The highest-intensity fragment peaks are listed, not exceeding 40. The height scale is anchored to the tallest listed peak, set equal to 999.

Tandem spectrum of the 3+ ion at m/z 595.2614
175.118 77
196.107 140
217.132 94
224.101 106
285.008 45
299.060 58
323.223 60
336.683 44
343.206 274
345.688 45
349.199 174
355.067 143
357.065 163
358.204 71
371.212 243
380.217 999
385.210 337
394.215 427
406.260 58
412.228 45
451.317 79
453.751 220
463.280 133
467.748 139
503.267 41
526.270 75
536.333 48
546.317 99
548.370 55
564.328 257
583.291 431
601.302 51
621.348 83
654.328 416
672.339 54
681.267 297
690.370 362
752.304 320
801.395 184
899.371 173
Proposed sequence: [TMTpro]-TGTGS[Phospho]PFAGNS[Phospho]PAR
Estimated probability: 99%
Modified residues: a TMTpro tag on the N-terminus, phosphorylation on S5 and phosphorylation on S11 | Calculated mass: 1782.7664 Da | Mass error: -2.2 ppm | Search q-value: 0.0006 | Precursor neutral mass: 1782.762 Da | Order not fixed by the main ion series: S5-P6, G9-S11, P12-A13
Identified fragments: 175.118 y1+, 343.206 y3+, 681.267 y6+, 752.304 y7+, 899.371 y8+, 406.260 b1+, 463.280 b2+, 564.328 b3+, 621.348 b4+, 412.228 y4-H3PO4+, 526.270 y5-H3PO4+, 583.291 y6-H3PO4+, 654.328 y7-H3PO4+, 801.395 y8-H3PO4+, 546.317 b3-H2O+, 690.370 b5-H3PO4+, 536.333 a3+

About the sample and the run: Sample details: fraction: 6. Proteolysis was carried out with trypsin. Fragmented using HCD.